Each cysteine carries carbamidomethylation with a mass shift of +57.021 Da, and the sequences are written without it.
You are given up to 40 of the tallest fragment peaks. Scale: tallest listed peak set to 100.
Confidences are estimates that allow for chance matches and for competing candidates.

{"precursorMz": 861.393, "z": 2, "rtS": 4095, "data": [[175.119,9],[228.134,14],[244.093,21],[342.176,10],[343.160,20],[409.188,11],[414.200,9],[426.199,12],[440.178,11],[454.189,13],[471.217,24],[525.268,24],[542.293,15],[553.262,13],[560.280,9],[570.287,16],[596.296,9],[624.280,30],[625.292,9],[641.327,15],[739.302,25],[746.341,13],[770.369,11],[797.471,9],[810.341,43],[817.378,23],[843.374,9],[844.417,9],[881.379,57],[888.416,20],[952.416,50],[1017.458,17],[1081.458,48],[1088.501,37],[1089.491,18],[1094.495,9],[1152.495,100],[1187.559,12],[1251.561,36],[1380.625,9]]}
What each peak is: y11 = 1152.495, y8 = 881.379, y9 = 952.416, y10 = 1081.458, y7 = 810.341, y11-CH4SO = 1088.501, y12 = 1251.561, y5 = 624.280, y6 = 739.302, b5 = 471.217, y8-CH4SO = 817.378, NE internal = 244.093, NEV internal = 343.160, y9-CH4SO = 888.416, y10-CH4SO = 1017.458, b6 = 570.287, b7 = 641.327, a6 = 542.293, b3 = 228.134, b6-NH3 = 553.262, b5-NH3 = 454.189, y7-CH4SO = 746.341, y12-CH4SO = 1187.559, y3 = 409.188, b8 = 770.369, b4 = 342.176, y1 = 175.119, y5-CH4SO = 560.280, GINE internal = 414.200, y13 = 1380.625
Top candidate: GGINEVAEAAADSQSM(ox)R
Reliability: 99%
Modifications: oxidation on M16
Chemical formula: C67H112N22O29S
Monoisotopic mass: 1720.7686 Da
Matched intensity: 86%
Cleavages seen: 12 of 16
Organism: Rhizobium johnstonii
Observed mass: 1720.771 Da

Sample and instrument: Digestion was done with trypsin. MS2 spectra: HCD, acquired on Orbitrap Exploris 480.